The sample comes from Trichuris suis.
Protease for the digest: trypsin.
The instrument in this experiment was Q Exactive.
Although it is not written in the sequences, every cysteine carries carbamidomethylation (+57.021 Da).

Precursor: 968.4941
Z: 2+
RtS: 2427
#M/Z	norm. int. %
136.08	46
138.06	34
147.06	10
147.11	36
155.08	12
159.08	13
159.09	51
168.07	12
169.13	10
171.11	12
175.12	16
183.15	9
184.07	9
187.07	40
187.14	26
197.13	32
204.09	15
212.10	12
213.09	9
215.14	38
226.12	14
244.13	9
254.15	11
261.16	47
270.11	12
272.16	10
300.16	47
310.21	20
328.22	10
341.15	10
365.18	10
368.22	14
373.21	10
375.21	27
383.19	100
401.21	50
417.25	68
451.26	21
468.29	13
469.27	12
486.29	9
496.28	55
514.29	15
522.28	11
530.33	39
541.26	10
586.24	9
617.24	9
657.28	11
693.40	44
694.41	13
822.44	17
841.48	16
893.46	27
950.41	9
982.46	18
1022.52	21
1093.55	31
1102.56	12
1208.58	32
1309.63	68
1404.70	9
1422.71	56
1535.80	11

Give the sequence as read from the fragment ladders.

The precursor's neutral mass is 1934.974 Da, given m/z 968.4941 and charge 2+.

y series, C-terminal end first, starting from the mass of water plus a proton (19.018):
y1 147.11: +128.09 = K
y2 261.16: +114.05 = N
y 417.25: +156.09 = possibly R, or G + V (order not shown)
y 530.33: +113.08 = L/I
y 693.40: +163.07 = Y
y 822.44: +129.04 = E
y 1022.52: +200.08 = possibly A + E (order not shown)
y 1093.55: +71.03 = A
y 1208.58: +115.03 = D
y 1309.63: +101.05 = T
y 1422.71: +113.08 = L/I
y 1535.80: +113.09 = L/I
From the last y ion to the intact peptide (MH+): 400.18 = a gap that this step does not resolve

b ladder from the N-terminus, baseline proton = 1.007:
b 187.07: +186.06 = possibly W, or A + D, or E + G (order not shown)
b 300.16: +113.09 = L/I
b 401.21: +101.05 = T
b 514.29: +113.08 = L/I

So far the sequence reads [gap 186.06]LTLLTDA[gap 200.08]EYL[gap 156.09]NK, with masses in place of the unread parts. L stands for leucine or isoleucine, which have the same mass.

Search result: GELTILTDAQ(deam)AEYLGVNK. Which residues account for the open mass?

186.06 = GE (calculated 186.064)
200.08 = Q(deam)A (calculated 200.080)
156.09 = GV (calculated 156.090)
Calculated mass 1934.984 Da; observed 1934.974 Da.

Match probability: 0.98
Peaks accounted for: imm(Y) = 136.08, y1 = 147.11, a2 = 159.08, int(LG) = 171.11, b2 = 187.07, int(LT-CO) = 187.14, int(LT-H2O) = 197.13, int(LT) = 215.14, y2-NH3 = 244.13, y2 = 261.16, a3 = 272.16, b3 = 300.16, int(LTI-H2O) = 310.21, int(LTI) = 328.22, a4 = 373.21, b4-H2O = 383.19, b4 = 401.21, y4 = 417.25, a5 = 486.29, b5-H2O = 496.28, b5 = 514.29, y5 = 530.33, y6 = 693.40, y7 = 822.44, y9 = 1022.52, y10 = 1093.55, y11 = 1208.58, y12 = 1309.63, y13-H2O = 1404.70, y13 = 1422.71, y14 = 1535.80